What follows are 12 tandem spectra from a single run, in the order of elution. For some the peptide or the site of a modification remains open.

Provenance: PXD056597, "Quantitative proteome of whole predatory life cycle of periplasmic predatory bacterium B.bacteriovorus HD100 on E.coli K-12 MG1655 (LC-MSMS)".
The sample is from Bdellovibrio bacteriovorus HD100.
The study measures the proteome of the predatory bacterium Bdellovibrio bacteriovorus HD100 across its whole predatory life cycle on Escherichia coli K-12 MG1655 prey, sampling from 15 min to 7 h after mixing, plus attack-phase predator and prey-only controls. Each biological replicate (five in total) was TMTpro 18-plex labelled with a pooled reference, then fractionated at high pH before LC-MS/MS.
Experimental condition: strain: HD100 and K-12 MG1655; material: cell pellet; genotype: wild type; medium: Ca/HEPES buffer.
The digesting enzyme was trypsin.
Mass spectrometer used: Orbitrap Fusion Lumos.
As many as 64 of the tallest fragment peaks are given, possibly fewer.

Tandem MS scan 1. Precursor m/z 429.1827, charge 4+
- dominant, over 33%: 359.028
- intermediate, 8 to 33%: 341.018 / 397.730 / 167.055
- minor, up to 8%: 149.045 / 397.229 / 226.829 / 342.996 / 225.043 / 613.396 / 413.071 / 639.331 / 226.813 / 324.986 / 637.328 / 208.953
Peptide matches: no confident match
Neutral mass: 1712.702 Da

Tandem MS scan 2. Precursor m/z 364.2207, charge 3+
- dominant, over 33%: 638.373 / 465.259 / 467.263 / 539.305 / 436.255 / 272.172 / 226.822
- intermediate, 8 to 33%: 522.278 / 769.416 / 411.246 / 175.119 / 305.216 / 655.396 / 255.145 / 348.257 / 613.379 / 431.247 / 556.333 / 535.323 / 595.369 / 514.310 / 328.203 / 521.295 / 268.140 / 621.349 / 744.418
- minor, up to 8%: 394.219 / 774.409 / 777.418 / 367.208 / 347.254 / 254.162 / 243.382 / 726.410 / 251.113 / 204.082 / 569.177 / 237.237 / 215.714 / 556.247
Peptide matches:
1) [TMTpro]-MGARVPR | 45%
2) none of these | 55%
Neutral mass: 1089.640 Da
What each peak is: 175.119 -> y1; 254.162 -> y2-H2O; 255.145 -> y2-NH3; 272.172 -> y2; 305.216 -> cleaved tag; 328.203 -> y6 2+; 436.255 -> b1; 638.373 -> y6-NH3; 655.396 -> y6

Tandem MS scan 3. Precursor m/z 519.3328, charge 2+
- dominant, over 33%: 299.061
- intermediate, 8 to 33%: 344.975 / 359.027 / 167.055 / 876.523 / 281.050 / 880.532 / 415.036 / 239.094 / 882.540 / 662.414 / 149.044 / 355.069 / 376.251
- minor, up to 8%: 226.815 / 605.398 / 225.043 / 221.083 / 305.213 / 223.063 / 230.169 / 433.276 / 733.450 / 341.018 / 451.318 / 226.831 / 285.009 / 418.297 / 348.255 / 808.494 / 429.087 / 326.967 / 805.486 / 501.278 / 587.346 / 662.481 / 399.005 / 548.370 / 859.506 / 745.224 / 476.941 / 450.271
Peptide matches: no peptide assigned
Neutral mass: 1036.651 Da

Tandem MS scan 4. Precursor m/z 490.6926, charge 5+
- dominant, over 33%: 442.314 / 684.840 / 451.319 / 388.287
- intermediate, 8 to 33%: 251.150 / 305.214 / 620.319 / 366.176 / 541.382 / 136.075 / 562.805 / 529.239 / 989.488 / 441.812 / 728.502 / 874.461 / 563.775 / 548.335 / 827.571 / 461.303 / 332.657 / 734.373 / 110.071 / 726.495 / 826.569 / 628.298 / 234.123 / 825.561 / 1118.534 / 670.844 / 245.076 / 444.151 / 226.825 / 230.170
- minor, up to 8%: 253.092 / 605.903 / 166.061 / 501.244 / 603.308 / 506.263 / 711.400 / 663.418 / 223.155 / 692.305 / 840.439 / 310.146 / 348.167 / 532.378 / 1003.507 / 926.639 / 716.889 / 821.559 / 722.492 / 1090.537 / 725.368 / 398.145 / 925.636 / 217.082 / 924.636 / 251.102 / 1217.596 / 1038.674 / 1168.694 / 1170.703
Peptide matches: unassigned
Neutral mass: 2448.427 Da

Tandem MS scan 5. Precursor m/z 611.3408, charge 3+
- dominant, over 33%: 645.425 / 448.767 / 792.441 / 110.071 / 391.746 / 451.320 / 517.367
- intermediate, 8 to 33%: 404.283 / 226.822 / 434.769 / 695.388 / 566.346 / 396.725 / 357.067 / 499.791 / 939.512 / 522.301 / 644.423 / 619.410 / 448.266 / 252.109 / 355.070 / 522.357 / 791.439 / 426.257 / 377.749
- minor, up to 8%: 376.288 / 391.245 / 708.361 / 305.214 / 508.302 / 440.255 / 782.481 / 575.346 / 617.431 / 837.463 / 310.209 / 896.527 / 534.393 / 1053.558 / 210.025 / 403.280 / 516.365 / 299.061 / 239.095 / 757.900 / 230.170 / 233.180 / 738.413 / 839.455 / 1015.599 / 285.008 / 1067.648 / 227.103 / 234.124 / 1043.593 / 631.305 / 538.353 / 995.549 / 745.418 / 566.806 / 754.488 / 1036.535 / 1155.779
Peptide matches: unassigned
Neutral mass: 1831.001 Da

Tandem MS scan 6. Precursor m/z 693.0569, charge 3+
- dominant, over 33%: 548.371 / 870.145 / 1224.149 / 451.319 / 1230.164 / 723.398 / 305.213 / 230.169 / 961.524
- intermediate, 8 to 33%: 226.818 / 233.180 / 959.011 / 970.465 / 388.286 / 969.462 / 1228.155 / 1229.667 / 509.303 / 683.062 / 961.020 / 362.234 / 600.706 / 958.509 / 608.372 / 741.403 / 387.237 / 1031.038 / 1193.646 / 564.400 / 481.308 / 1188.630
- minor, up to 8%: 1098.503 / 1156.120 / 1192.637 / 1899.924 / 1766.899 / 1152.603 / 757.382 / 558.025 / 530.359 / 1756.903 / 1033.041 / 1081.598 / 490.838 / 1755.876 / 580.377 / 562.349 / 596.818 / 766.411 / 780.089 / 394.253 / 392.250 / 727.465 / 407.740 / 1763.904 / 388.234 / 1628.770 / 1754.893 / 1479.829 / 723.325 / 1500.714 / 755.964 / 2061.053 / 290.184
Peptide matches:
1) [TMTpro]-LREQMTEGTYLK[TMTpro] | 35%
2) none of these | 65%
Neutral mass: 2076.149 Da
What each peak is: 305.213 -> cleaved tag; 407.740 -> b4-NH3 2+; 451.319 -> y1; 564.400 -> y2; 596.818 -> b7 2+; 727.465 -> y3; 757.382 -> b10 2+; 1192.637 -> b7; 1193.646 -> b7 13C
Apparently also in the isolation window: [TMTpro]-GFVDMDEK[TMTpro]EEK[TMTpro]PK[TMTpro], 4+, precursor 692.90. Ions: 509.303 -> b2; 548.371 -> y2; 608.372 -> b3; 723.398 -> b4; 969.462 -> b6; 1098.503 -> b7

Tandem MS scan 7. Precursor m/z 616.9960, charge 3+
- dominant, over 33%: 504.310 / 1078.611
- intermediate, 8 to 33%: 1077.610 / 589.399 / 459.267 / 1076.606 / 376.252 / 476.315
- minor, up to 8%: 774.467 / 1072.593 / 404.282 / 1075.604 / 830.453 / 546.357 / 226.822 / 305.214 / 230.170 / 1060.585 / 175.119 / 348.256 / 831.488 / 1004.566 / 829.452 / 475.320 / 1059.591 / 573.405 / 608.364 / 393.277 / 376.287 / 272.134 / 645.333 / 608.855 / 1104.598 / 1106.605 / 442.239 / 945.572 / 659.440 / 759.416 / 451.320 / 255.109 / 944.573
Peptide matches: no reliable match
Neutral mass: 1847.966 Da

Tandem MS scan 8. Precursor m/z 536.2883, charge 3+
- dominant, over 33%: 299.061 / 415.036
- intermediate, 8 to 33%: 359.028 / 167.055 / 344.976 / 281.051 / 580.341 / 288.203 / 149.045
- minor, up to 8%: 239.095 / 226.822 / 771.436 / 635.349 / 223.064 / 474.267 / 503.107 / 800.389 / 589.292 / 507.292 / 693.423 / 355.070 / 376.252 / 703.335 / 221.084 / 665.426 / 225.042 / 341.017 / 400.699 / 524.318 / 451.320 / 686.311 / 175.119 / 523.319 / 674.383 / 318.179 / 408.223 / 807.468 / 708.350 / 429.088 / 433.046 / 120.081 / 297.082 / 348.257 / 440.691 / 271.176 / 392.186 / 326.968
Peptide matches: no confident match
Neutral mass: 1605.843 Da

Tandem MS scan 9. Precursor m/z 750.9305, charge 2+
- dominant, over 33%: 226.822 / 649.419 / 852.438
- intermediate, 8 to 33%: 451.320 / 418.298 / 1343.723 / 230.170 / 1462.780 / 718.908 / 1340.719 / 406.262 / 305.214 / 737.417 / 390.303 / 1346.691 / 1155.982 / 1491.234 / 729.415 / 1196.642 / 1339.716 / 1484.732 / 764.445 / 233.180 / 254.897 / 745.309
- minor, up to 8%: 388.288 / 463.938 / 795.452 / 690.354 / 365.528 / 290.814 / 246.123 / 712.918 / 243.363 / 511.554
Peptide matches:
1) [TMTpro]-LGFDDPTK[TMTpro] | 65%
2) none of these | 35%
Neutral mass: 1499.846 Da
What each peak is: 305.214 -> cleaved tag; 390.303 -> a1; 418.298 -> b1; 451.320 -> y1; 649.419 -> y3; 737.417 -> b4; 764.445 -> y4; 852.438 -> b5

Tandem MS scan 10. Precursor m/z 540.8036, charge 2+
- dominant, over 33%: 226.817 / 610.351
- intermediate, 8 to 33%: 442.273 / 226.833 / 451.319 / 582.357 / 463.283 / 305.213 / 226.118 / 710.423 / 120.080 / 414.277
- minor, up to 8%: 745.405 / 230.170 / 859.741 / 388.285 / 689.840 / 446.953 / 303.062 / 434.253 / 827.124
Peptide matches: unidentified
Neutral mass: 1079.593 Da

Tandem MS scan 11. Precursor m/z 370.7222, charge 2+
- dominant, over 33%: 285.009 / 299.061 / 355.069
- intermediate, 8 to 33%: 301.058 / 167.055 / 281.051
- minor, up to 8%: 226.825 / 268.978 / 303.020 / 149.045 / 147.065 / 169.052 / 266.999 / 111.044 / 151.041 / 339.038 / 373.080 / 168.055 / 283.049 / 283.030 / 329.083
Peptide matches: none found
Neutral mass: 739.430 Da

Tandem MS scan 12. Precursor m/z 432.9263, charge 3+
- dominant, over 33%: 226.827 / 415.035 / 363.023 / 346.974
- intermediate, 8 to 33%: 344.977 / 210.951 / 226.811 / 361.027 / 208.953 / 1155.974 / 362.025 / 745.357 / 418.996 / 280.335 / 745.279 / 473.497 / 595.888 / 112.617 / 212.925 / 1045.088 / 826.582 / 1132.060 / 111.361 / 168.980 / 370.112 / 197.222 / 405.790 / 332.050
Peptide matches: unknown
Neutral mass: 1295.757 Da